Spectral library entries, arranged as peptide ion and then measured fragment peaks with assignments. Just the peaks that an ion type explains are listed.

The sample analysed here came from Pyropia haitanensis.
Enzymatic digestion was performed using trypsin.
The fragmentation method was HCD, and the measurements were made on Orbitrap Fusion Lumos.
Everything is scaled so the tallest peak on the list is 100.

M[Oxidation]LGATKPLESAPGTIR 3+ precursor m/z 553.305
  230.151, 15 = TK internal
  233.132, 54 = a2+
  261.127, 13 = b2+
  272.166, 32 = y5++
  446.268, 9 = y4+
  543.329, 62 = y5+
  584.846, 9 = y11++
  614.364, 13 = y6+
  635.373, 7 = y12++
  699.394, 23 = y14++
  701.397, 24 = y7+
  830.442, 23 = y8+
  943.526, 11 = y9+
  1040.581, 100 = y10+
Reliability: high